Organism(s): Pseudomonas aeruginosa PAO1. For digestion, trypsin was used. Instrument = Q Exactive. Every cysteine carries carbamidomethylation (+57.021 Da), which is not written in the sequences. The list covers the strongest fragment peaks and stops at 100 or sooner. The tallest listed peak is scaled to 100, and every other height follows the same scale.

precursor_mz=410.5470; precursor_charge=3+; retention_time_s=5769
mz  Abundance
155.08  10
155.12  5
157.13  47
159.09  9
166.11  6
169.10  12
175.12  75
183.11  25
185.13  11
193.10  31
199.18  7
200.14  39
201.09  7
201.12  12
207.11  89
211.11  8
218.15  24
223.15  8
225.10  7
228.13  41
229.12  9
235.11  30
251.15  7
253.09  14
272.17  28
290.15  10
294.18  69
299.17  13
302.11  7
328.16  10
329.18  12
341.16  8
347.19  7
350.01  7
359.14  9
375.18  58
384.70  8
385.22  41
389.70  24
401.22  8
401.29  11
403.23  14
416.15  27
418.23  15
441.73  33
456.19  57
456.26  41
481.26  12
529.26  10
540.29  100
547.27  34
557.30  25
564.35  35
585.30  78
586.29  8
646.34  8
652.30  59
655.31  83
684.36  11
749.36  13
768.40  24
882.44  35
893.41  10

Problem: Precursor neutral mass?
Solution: 1228.619 Da [(m/z − 1.00728) × 3].

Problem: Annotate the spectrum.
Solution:
175.12,y(1) +R
290.15,y(2) +D
403.23,y(3) +I
540.29,y(4) +H
655.31,y(5) +D
328.16,y(5)^2+
768.40,y(6) +I
384.70,y(6)^2+
882.44,y(7) +N
441.73,y(7)^2+
235.11,b(2) +YA
385.22,y(3)-18
557.30,b(5)-18
207.11,a(2)
299.17,int ALN

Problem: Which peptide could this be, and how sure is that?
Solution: YALNIDHIDR
Confidence: 0.99
Likely interfering peptide: RVEAEVEAEAK [z=3] - y(2) 218.15, y(3) 347.19, y(4) 418.23, b(4) 456.26, y(5) 547.27, b(5) 585.30, y(6) 646.34, b(6) 684.36